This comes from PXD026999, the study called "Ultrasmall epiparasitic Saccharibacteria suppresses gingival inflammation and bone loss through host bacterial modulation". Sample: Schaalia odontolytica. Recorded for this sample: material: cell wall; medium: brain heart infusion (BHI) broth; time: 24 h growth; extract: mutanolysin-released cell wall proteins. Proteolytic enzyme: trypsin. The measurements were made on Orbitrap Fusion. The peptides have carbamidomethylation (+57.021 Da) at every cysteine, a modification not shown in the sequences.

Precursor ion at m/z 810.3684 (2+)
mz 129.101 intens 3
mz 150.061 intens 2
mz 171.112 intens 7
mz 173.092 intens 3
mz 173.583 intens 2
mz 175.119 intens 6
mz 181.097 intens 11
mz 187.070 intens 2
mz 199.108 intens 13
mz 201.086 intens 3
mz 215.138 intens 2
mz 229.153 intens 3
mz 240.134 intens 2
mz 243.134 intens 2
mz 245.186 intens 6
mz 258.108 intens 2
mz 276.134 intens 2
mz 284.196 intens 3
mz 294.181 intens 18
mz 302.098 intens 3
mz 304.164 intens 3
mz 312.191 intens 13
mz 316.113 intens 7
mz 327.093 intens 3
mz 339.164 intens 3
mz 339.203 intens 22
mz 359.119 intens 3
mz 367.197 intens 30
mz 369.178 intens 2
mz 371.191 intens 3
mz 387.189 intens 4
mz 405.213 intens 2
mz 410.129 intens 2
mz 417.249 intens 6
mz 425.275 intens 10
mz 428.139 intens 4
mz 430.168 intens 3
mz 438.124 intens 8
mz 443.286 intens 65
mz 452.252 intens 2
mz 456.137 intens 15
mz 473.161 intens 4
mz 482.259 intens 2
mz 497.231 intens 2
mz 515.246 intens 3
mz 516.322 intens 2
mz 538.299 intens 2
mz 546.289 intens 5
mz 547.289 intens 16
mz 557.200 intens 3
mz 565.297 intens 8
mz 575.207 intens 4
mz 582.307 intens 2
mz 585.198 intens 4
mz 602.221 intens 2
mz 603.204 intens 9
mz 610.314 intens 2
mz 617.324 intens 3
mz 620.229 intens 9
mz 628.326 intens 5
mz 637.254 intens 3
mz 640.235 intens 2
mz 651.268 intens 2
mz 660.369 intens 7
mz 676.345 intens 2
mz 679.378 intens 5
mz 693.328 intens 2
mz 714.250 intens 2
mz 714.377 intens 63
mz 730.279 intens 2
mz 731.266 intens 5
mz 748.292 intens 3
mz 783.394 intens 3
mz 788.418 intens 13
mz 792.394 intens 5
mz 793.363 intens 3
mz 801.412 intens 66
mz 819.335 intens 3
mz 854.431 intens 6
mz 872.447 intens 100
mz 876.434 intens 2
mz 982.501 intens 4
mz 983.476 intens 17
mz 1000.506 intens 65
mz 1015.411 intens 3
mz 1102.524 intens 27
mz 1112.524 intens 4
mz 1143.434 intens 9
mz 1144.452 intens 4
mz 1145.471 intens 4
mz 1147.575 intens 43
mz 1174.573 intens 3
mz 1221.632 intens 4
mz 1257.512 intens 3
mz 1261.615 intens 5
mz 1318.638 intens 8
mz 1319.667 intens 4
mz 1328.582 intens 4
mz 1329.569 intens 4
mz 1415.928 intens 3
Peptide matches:
* N(+0.98)GEGNFQASPAELER | confident, 98%
Modifications: deamidation on N1
Chemical formula: C67H102N20O27
Monoisotopic mass: 1618.7223 Da
Explained intensity: 52%
Backbone bonds with an ion: 12 of 14
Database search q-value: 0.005
Protein: Phosphoribosylformylglycinamidine synthase subunit PurQ (purQ, A0A2X0UIH5)
Position in protein: 142-156
Precursor neutral mass: 1618.722 Da
Residues whose order the peaks leave open: N1-E3
Marked peaks:
- 175.119: y1
- 304.164: y2
- 417.249: y3
- 546.289: y4
- 617.324: y5
- 714.377: y6
- 801.412: y7
- 872.447: y8
- 1000.506: y9
- 1147.575: y10
- 1261.615: y11
- 1318.638: y12
- 302.098: b3
- 359.119: b4
- 473.161: b5
- 620.229: b6
- 748.292: b7
- 819.335: b8
- 783.394: y7-H2O
- 854.431: y8-H2O
- 982.501: y9-H2O
- 983.476: y9-NH3
- 456.137: b5-NH3
- 602.221: b6-H2O
- 603.204: b6-NH3
- 730.279: b7-H2O
- 731.266: b7-NH3
- 173.092: internal AE-CO
- 187.070: internal GE
- 201.086: internal AE
- 215.138: internal EL-CO
- 243.134: internal EL
- 276.134: internal FQ